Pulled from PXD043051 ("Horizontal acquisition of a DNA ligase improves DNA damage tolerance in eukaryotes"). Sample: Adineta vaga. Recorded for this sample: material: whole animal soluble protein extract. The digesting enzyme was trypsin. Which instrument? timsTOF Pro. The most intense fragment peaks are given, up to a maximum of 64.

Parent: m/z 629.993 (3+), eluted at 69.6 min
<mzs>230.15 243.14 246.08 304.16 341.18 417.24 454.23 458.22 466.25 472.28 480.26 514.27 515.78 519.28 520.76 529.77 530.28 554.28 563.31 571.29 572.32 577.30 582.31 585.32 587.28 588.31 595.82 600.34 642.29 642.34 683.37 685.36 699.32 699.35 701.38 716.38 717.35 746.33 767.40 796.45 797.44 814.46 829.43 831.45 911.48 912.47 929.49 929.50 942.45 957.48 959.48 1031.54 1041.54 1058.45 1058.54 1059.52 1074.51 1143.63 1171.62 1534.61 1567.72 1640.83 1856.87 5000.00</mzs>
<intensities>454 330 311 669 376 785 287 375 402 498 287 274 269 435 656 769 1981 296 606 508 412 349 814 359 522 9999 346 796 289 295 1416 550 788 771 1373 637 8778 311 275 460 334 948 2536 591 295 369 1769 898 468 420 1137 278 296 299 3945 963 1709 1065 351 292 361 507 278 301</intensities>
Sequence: TKLEQTLDELEGNLER
Conf.: 50%
Alternative assignments: TKLEQTLDEIEGNLER 50%
Observed mass: 1886.957 Da
Peaks accounted for for the first candidate: 243.14 is internal LE, 304.16 is y2, 417.24 is y3, 458.22 is internal QTLD, 472.28 is b4, 514.27 is y4-NH3, 520.76 is b9-H2O(2+), 529.77 is b9(2+), 571.29 is y5-NH3, 577.30 is b10-H2O(2+), 588.31 is y5, 600.34 is b5, 683.37 is b6-H2O, 699.35 is y6-H2O, 701.38 is b6, 717.35 is y6, 796.45 is b7-H2O, 797.44 is b7-NH3, 814.46 is b7, 911.48 is b8-H2O, 912.47 is b8-NH3, 929.49 is b8, 942.45 is y8-NH3, 959.48 is y8, 1058.54 is b9, 1074.51 is y9, 1171.62 is b10